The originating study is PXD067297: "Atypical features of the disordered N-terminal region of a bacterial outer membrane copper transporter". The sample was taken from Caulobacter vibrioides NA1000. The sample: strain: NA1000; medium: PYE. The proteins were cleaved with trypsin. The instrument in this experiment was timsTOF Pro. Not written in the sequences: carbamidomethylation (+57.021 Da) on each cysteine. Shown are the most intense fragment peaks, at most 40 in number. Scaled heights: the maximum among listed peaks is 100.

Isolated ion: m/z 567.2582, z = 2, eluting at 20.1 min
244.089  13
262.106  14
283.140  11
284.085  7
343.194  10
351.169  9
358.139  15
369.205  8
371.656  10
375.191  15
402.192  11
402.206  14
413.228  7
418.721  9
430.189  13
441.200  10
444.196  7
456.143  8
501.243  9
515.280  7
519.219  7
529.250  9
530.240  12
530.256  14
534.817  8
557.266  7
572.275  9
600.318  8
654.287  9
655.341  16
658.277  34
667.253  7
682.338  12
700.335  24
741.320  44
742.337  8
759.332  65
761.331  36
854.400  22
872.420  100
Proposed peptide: DGKPMETIQD - 55%; else something else - 45%
Neutral mass: 1132.502 Da
Labelled peaks: 244.089 (y2-H2O) | 262.106 (y2) | 283.140 (b3-H2O) | 371.656 (b7-NH3++) | 375.191 (y3) | 501.243 (y9-NH3++) | 529.250 (b5) | 572.275 (int. PMETI) | 658.277 (b6) | 700.335 (int. PMETIQ) | 741.320 (b7-H2O) | 759.332 (b7) | 854.400 (b8-H2O) | 872.420 (b8)